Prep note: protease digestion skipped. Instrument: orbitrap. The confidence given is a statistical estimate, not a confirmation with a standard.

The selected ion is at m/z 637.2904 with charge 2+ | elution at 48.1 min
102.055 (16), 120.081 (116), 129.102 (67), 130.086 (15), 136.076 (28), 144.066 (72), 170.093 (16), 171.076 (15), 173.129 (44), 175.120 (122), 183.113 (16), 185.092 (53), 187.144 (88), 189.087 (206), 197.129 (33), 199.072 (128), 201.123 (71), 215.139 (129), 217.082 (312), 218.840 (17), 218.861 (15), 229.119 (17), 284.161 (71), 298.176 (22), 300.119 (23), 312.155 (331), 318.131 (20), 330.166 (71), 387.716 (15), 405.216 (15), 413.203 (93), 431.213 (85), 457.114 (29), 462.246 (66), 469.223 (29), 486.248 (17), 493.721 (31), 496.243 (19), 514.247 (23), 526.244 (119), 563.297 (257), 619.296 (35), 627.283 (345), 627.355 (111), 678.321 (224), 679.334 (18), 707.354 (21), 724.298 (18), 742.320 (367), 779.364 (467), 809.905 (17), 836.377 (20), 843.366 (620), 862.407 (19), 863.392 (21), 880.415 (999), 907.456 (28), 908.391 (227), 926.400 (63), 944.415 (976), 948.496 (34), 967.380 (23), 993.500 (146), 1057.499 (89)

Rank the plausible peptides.
DTITTDTGFM[Oxidation]R, secure

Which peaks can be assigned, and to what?
120.081,immonium F
175.120,y1
187.144,internal-TI-CO
189.087,a2
197.129,internal-TI-H2O
199.072,b2-H2O
215.139,internal-TI
217.082,b2
300.119,internal-TTD-H2O
312.155,b3-H2O
318.131,internal-TTD
330.166,b3
413.203,b4-H2O
431.213,b4
462.246,y4-CH4SO
469.223,y3
514.247,b5-H2O
526.244,y4
563.297,y5-CH4SO
678.321,y6-CH4SO
742.320,y6
779.364,y7-CH4SO
843.366,y7
880.415,y8-CH4SO
926.400,y8-H2O
944.415,y8
993.500,y9-CH4SO
1057.499,y9

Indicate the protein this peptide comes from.
Exosome complex component RRP4 (EXOSC2, Q13868), residues 31 to 41.

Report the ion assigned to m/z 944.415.
The ion y8 accounts for m/z 944.415: the last 8 residues (TTDTGFMR), charge 1+.

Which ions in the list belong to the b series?
b2, b3 and b4.

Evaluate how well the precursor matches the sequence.
The computed m/z is 637.2901; the error is therefore +0.5 ppm.